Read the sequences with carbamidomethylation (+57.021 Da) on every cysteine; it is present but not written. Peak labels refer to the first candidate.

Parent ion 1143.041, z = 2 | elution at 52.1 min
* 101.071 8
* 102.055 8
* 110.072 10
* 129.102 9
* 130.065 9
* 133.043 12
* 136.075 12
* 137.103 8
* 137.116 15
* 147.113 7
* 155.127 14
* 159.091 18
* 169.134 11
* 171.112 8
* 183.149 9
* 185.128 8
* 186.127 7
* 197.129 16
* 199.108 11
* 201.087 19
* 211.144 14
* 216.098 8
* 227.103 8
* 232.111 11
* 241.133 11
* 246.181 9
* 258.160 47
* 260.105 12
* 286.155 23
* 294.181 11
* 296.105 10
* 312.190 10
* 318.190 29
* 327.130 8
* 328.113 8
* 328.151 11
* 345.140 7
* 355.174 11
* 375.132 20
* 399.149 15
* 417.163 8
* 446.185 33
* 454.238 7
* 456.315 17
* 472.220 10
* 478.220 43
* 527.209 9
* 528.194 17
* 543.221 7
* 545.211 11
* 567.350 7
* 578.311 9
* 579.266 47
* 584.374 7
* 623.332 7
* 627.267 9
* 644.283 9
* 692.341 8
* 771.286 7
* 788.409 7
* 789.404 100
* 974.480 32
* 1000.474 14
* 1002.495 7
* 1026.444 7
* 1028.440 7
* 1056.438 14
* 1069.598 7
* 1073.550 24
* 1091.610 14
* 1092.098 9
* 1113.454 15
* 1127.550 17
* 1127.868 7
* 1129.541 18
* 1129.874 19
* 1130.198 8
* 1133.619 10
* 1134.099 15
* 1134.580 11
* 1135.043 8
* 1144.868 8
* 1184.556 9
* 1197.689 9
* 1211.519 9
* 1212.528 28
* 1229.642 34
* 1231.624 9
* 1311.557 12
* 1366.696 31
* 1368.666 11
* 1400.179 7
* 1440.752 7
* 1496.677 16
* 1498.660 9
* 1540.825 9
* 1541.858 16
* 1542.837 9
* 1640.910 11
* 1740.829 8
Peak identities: 789.40 y6, 579.27 y4, 258.16 a2, 478.22 y3, 1229.64 y11, 446.19 b3, 974.48 y8, 1366.70 y12, 318.19 y2, 1212.53 b10, 1073.55 y9, 286.16 b2, 375.13 internal CVD, 159.09 Imm-W, 1496.68 b13, 1113.45 b9, 137.12 y1-H2O, 1056.44 b8, 211.14 internal PL, 1000.47 y17++, 155.13 y1, 136.08 Imm-Y, 133.04 Imm-C(cam), 260.11 internal VC, 294.18 internal PLT-H2O, 232.11 internal VC-CO, 312.19 internal PLT, 110.07 Imm-H, 472.22 internal PLTC, 183.15 internal PL-CO, 101.07 Imm-Q, 1740.83 y15, 1028.44 a8
Best match: WVCVDCVHGVVGQPLTCYK[+8.0142]
Assignment confidence: 0.99
Modifications: a heavy SILAC label on K19
Monoisotopic mass: 2284.0683 Da
Matched intensity: 52%
Bonds covered: 13 of 18
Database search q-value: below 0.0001
Protein: DNA repair protein complementing XP-C cells (XPC, Q01831)
Species: Homo sapiens
Residues whose order the peaks leave open: W1-V2, D5-V7, G12-Q13, P14-L15

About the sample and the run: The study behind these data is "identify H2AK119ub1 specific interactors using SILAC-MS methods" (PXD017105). Sample source (organism): Homo sapiens. Sample conditions: strain: HEK293T; material: nuclear extract pull-down; extract: mononucleosome pull-down, in-gel digest; bait: H2AK119ub1 mononucleosome and unmodified H2A mononucleosome mixed. Cleaved with trypsin. Recorded with HCD fragmentation (instrument: Q Exactive).